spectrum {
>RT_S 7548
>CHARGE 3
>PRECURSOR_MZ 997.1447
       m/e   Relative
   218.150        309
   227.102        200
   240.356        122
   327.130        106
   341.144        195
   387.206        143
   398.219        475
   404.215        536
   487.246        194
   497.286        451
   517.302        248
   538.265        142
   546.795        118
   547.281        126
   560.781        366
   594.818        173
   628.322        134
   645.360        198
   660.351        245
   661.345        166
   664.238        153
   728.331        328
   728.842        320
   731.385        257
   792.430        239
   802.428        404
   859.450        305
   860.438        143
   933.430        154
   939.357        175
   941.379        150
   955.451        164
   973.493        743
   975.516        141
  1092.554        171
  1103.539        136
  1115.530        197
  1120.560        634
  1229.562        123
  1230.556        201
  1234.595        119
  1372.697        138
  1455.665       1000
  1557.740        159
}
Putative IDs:
#1 LFHVYAAGNFIEATPENC(cam)YFQIGEAK (prob. 0.99)
Modified residues: carbamidomethylation on C18 | Elemental formula: C138H197N33O40S | Calculated mass: 2988.4116 Da | Mass error: +0.2 ppm | Explained intensity: 72% | Cleavages seen: 16 of 25 | Species: Cupriavidus metallidurans | Neutral mass: 2988.412 Da
Annotation: 1455.665: y12 | 973.493: b9 | 1120.560: b10 | 404.215: y4 | 398.219: b3 | 497.286: b4 | 802.428: b7 | 560.781: b10^2 | 728.331: y12^2 | 218.150: y2 | 859.450: b8 | 731.385: b6 | 517.302: y5 | 660.351: b5 | 792.430: y7 | 227.102: internal PE | 645.360: y6 | 1115.530: y9 | 341.144: internal PEN | 487.246: b9^2 | 664.238: internal PENC(cam)Y | 1103.539: b10-17 | 628.322: y6-17 | 1229.562: y10

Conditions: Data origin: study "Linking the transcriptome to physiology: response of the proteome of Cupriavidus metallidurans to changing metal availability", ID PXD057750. Taxonomy: Cupriavidus metallidurans CH34. Conditions of this sample: medium: Tris-buffered mineral salt medium with sodium gluconate. Proteins were cut into peptides with trypsin. Peptides were fragmented with HCD and the spectra were recorded on Orbitrap Exploris 480.